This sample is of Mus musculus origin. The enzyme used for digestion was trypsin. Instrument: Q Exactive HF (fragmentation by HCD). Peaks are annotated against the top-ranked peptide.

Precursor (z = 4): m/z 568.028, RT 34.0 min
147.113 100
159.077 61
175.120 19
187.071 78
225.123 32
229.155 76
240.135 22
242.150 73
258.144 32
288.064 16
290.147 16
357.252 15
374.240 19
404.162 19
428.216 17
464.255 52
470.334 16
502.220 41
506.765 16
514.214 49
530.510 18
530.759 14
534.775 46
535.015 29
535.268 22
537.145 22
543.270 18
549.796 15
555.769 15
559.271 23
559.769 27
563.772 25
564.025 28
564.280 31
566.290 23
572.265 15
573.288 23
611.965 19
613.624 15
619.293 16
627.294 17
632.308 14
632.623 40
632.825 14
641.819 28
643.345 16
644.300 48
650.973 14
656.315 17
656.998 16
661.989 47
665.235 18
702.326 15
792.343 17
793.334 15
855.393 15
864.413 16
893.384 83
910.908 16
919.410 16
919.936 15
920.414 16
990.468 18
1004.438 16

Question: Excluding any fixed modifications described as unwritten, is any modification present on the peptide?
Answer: Yes, dioxidation on W11.

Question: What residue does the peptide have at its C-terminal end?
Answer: K (lysine).

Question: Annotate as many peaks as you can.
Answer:
ion	m/z
y(1)	147.113
a(2)	159.077
b(2)	187.071
a(3)	258.144
y(3)	374.240
y(10)+++	428.216
y(8)++	464.255
precursor-NH3++++	563.772
precursor-NH3++++ isotope	564.025
y(9)-H2O++	564.280
y(9)++	573.288
y(15)+++	619.293
b(16)+++	632.623
y(10)++	641.819
y(6)	643.345
y(16)+++	661.989
y(14)-NH3++	855.393

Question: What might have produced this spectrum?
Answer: DAVKEEDSLHW[Dioxidation]QRPGDVQK
How sure: fairly high, 90%